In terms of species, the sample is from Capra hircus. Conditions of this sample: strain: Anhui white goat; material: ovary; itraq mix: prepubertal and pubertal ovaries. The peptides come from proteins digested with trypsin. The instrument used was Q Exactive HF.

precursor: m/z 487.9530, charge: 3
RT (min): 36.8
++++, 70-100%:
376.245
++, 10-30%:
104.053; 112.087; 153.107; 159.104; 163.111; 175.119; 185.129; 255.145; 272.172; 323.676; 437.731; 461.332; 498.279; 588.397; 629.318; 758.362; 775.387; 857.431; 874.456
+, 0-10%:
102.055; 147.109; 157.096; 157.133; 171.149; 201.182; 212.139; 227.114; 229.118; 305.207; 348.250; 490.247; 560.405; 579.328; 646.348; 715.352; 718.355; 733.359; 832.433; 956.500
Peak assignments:
175.119 y1 +R
272.172 y2 +P
646.348 y5 +MSR
323.676 y5^2
775.387 y6 +E
874.456 y7 +V
437.731 y7^2
376.245 b1 +[+304.2054]-A
588.397 b3 +LV
255.145 y2-NH3
498.279 y4-NH3
629.318 y5-NH3
758.362 y6-NH3
857.431 y7-NH3
956.500 y8-NH3
560.405 a3
229.118 VE internal
102.055 imm(E)
104.053 imm(M)
112.087 imm(R-NH3)
Assignment: [+304.2054]-ALVVEMSRPR
Assignment confidence: 99%
Lower-ranked matches: none in contention
Modified residues: an iTRAQ 8-plex tag on the N-terminus
Monoisotopic mass: 1460.8440 Da
Share of listed intensity explained: 69%
Bond coverage: 6 of 9
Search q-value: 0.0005
Observed mass: 1460.837 Da